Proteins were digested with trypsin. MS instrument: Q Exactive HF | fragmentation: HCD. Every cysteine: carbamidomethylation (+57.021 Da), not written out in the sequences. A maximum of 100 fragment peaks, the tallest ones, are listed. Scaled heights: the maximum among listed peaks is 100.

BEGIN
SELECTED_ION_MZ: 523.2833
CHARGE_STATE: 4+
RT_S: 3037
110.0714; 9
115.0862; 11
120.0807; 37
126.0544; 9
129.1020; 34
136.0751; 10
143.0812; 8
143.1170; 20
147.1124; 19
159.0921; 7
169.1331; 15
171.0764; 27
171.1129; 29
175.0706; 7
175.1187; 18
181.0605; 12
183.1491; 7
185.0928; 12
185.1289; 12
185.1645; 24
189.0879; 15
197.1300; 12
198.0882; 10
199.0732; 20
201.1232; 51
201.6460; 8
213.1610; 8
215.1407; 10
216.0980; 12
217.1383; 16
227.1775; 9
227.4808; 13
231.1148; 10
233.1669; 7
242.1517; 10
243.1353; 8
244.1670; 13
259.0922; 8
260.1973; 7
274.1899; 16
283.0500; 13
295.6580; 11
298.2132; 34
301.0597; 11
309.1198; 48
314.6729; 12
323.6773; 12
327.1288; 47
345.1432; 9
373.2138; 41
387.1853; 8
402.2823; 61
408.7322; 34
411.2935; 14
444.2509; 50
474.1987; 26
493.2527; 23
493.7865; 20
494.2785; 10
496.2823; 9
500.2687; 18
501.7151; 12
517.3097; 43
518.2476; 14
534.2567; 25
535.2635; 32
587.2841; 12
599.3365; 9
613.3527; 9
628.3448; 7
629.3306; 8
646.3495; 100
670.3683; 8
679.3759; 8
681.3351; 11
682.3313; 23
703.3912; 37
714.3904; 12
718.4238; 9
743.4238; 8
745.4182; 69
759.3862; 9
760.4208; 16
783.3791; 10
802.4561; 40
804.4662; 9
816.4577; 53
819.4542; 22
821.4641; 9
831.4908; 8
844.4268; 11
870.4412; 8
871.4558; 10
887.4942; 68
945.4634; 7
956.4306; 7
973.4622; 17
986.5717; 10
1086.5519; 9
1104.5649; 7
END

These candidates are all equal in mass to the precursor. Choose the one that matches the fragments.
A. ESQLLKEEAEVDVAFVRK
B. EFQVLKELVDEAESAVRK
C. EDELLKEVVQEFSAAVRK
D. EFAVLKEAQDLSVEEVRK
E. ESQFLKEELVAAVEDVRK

E, which is ESQFLKEELVAAVEDVRK. Looking at matched b and y ions, we get 5 for A, 7 for B, 4 for C, 3 for D and 18 for E.

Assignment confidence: secure, 99%
Annotated peaks: 147.1124 = y1, 402.2823 = y3, 201.6460 = y3(2+), 517.3097 = y4, 646.3495 = y5, 323.6773 = y5(2+), 745.4182 = y6, 373.2138 = y6(2+), 816.4577 = y7, 408.7322 = y7(2+), 887.4942 = y8, 444.2509 = y8(2+), 986.5717 = y9, 493.7865 = y9(2+), 679.3759 = y12(2+), 743.4238 = y13(2+), 345.1432 = b3, 1104.5649 = b9, 129.1020 = y1-18, 628.3448 = y5-18, 629.3306 = y5-17, 314.6729 = y5-18(2+), 670.3683 = y12-18(2+), 199.0732 = b2-18, 327.1288 = b3-18, 474.1987 = b4-18, 587.2841 = b5-18, 844.4268 = b7-18, 973.4622 = b8-18, 1086.5519 = b9-18, 189.0879 = a2, 115.0862 = int AA-28, 143.0812 = int AA, 143.1170 = int VA-28, 171.1129 = int VA, 185.1645 = int LV-28, 198.0882 = int SQ-18, 213.1610 = int LV, 215.1407 = int EL-28, 216.0980 = int SQ, 242.1517 = int VAA, 243.1353 = int EL, 259.0922 = int EE, 387.1853 = int KEE, 500.2687 = int LKEE, 120.0807 = F immonium